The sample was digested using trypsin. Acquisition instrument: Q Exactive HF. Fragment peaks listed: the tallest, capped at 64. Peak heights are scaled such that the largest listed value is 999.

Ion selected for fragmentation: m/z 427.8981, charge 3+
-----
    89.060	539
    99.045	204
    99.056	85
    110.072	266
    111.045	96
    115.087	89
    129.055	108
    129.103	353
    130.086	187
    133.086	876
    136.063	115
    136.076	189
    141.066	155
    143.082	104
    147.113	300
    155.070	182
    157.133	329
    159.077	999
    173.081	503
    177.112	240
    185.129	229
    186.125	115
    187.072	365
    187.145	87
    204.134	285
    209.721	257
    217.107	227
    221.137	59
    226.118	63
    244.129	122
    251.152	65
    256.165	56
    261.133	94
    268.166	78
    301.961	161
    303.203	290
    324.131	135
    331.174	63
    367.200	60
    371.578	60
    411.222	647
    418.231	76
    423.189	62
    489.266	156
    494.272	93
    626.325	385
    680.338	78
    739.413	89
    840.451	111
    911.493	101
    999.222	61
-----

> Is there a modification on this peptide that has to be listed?
No, none.

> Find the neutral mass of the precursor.
The neutral mass is 1280.672 Da, from (m/z − 1.00728) × 3.

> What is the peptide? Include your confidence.
* DALAATLHADVGK (near certain)

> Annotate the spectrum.
| m/z | ion |
|---|---|
| 159.08 | a2 |
| 626.33 | y6 |
| 187.07 | b2 |
| 129.10 | y1-H2O |
| 147.11 | y1 |
| 303.20 | y3 |
| 204.13 | y2 |
| 110.07 | Imm-H |
| 130.09 | y1-NH3 |
| 489.27 | y5 |
| 324.13 | int. HAD |
| 244.13 | int. AAT |
| 186.13 | y2-H2O |
| 840.45 | y8 |
| 911.49 | y9 |
| 739.41 | y7 |
| 418.23 | y4 |
| 226.12 | int. AAT-H2O |
| 256.17 | int. ALA |

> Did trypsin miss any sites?
No missed cleavages.